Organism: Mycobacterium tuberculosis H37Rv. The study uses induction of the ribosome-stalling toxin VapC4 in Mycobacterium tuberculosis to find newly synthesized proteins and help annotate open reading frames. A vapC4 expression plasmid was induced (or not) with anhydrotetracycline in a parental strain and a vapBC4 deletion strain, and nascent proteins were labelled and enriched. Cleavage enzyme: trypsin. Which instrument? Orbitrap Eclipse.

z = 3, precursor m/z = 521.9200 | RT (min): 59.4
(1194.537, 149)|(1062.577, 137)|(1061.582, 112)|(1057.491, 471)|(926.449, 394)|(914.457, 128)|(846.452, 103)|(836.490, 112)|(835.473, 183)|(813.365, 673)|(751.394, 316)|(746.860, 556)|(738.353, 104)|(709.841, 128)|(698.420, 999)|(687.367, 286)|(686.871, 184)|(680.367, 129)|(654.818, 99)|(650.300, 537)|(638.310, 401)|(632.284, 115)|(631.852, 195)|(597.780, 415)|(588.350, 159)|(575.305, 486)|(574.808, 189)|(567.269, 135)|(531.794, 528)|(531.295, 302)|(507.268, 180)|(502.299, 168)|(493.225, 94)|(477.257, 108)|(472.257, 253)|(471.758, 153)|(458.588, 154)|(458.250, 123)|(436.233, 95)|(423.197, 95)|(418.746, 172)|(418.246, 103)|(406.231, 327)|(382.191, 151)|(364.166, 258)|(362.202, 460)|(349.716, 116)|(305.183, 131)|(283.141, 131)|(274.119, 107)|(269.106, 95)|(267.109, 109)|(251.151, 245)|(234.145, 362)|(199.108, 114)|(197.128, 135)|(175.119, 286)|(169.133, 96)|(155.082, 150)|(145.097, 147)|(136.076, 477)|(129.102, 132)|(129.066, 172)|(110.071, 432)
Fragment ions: 110.071 H immonium, 129.066 b2, 129.102 y1-H2O, 136.076 Y immonium, 234.145 y2, 251.151 internal-LH, 269.106 internal-HM, 305.183 y3, 382.191 internal-LHM, 406.231 y4, 436.233 internal-GQLH, 507.268 b5, 597.780 y10²⁺, 632.284 y6-H2O, 638.310 b6, 650.300 y6, 709.841 y12-NH3²⁺, 738.353 y13-NH3²⁺, 746.860 y13²⁺, 751.394 b7, 813.365 y7, 914.457 b8, 926.449 y8, 1057.491 y9
Best hit: AGQLHMIYEDTASK - 0.99
Intensity explained: 47% | Cleavages seen: 10 of 13 | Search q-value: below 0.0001 | Protein: ESAT-6-like protein EsxC (esxC, P9WNI1) | Taxon: Mycobacterium tuberculosis | Neutral mass: 1562.738 Da